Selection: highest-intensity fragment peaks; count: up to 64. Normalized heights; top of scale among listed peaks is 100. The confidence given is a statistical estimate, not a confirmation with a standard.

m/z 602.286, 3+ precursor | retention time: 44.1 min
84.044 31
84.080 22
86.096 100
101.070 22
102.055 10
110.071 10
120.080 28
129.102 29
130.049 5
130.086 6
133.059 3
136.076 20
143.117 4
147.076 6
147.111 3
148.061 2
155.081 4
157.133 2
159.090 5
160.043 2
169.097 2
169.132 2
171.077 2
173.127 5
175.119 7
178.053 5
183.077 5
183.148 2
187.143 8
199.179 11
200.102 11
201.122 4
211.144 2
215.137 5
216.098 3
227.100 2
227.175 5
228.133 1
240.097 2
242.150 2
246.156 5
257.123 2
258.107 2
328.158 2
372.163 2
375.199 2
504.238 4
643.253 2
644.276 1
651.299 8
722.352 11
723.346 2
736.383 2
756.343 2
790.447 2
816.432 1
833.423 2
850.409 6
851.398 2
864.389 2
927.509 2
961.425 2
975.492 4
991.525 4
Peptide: AQQEDALAQQAFEEAR (prob. 99%)
Elemental formula: C75H117N23O29 | Bond coverage: 10 of 15 | Protein match: Core-binding factor subunit beta (Cbfb, Q08024) | Residues: 132-147 | Measured neutral mass: 1803.836 Da
Annotated peaks:
175.119 → y1
246.156 → y2
375.199 → y3
504.238 → y4
651.299 → y5
722.352 → y6
850.409 → y7
200.102 → b2
328.158 → b3
756.343 → b7
961.425 → y8-NH3
183.077 → b2-NH3
240.097 → int(QE-H2O)
257.123 → int(QQ)
258.107 → int(QE)
84.044 → imm(E-H2O)
86.096 → imm(L/I)
101.070 → imm(Q)
102.055 → imm(E)
120.080 → imm(F)

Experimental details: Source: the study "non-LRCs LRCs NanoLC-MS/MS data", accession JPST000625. Species: Mus musculus. Conditions of this sample: material: neural progenitor cells (CD133+CD24–), lateral ganglionic eminence; genotype: Tet-on H2B-GFP transgenic; treatment: doxycycline pulse at E9.5; time: embryonic day 17.5. Proteins were subjected to digestion with trypsin. Note that the instrument was Q Exactive.